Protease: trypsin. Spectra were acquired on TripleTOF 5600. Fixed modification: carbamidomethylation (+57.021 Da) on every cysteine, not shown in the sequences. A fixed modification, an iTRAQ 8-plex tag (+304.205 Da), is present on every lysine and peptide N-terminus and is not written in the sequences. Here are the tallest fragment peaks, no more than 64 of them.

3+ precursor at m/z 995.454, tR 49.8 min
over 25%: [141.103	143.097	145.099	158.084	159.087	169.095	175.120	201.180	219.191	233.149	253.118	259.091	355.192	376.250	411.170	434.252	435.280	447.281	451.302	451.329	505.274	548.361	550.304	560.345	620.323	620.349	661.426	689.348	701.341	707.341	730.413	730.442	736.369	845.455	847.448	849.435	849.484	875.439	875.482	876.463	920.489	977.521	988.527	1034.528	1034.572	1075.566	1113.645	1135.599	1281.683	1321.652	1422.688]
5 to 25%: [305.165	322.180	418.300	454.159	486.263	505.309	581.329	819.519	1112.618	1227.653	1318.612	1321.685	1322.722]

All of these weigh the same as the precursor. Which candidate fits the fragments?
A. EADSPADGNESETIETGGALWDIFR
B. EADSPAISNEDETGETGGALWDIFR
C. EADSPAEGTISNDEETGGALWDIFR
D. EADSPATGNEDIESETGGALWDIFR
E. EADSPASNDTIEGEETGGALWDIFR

EADSPAISNEDETGETGGALWDIFR, labeled B. Count of matched b and y ions: 12 for A, 15 for B, 11 for C, 11 for D and 11 for E.

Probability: 99%
Peak identities:
- b4, 707.341
- b7, 988.527
- b6, 875.439
- b3, 620.323
- y10, 1135.599
- y1, 175.120
- y5, 736.369
- y8, 977.521
- y9, 1034.528
- a6, 847.448
- b1, 434.252
- y4, 550.304
- b4-H2O, 689.348
- y7, 920.489
- y13, 1422.688
- y12, 1321.652
- b8, 1075.566
- y2-NH3, 305.165